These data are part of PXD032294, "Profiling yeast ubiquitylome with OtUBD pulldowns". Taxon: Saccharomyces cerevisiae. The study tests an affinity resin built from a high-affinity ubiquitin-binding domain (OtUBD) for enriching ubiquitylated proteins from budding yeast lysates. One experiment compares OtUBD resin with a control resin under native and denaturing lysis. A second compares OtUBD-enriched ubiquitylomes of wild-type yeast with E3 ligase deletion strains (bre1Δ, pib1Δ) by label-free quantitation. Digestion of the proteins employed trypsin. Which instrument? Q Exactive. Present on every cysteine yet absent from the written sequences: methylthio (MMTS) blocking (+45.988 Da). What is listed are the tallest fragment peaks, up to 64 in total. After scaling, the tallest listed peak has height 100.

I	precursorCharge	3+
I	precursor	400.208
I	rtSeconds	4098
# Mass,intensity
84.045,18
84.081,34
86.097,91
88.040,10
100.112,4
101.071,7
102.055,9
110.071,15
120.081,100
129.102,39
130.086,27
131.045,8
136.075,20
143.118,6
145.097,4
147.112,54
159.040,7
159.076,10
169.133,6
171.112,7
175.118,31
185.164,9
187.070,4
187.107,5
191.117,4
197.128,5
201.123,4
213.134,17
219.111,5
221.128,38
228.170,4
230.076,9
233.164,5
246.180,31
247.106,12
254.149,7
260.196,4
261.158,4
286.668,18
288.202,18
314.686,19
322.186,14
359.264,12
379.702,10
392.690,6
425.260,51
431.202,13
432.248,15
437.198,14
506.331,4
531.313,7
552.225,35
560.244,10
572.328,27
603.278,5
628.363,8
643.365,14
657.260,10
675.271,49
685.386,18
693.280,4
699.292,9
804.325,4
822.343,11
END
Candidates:
#1 EYREDFIVK - 99%
PTMs: none | Molecular formula: C55H83N13O17 | Theoretical neutral mass: 1197.6030 Da | Matched intensity: 51% | Bonds covered: 4 of 8 | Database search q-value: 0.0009 | Protein's organism: Saccharomyces cerevisiae | Precursor neutral mass: 1197.602 Da
Fragment annotation:
120.081  F immonium
86.097  L/I immonium
147.112  y1
675.271  b5-H2O
129.102  y1-H2O
84.081  K-NH3 immonium
246.180  y2
130.086  y1-NH3
136.075  Y immonium
84.045  E-H2O immonium
431.202  b3-H2O
359.264  y3
822.343  b6-H2O
560.244  b4-H2O
88.040  D immonium
102.055  a1
233.164  int. FI-CO
228.170  y2-H2O
261.158  int. FI
506.331  y4
693.280  b5